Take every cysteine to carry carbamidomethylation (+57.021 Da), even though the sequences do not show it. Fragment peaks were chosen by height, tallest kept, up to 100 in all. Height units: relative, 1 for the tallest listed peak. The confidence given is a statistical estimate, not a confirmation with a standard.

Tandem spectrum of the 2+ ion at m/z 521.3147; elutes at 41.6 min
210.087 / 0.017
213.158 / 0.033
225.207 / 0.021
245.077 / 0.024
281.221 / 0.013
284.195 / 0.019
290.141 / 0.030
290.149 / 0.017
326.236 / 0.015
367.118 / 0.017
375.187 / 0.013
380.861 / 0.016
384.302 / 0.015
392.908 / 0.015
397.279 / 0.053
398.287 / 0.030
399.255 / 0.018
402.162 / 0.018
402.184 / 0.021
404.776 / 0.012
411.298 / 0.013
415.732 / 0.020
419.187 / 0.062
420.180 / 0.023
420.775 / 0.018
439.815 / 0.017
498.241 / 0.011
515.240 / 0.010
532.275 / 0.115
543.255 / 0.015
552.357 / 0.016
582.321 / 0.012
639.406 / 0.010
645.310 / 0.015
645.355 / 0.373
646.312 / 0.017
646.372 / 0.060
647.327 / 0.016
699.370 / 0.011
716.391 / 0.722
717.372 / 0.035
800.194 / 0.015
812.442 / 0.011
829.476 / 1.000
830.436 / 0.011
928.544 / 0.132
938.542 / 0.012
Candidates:
1. IVIALIEDR (confident, 99%)
PTMs: none; Calculated mass: 1040.6230 Da; Bond coverage: 6 of 8; From protein: Adenylate kinase (adk, B8H4F5); Location: 63-71; Observed mass: 1040.615 Da; Order not shown by the fragments: E7-R9
Annotation: b2 213.16; internal ED 245.08; internal VIA 284.20; b4 397.28; y3-17 402.16; internal IALI 411.30; y3 419.19; y4-17 515.24; y4 532.28; y5 645.36; y6-17 699.37; y6 716.39; y7-17 812.44; y7 829.48; y8 928.54

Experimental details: Organism(s): Caulobacter vibrioides NA1000. Sample conditions: strain: NA1000; medium: PYE. Digestion protease: trypsin. These spectra were measured on timsTOF Pro.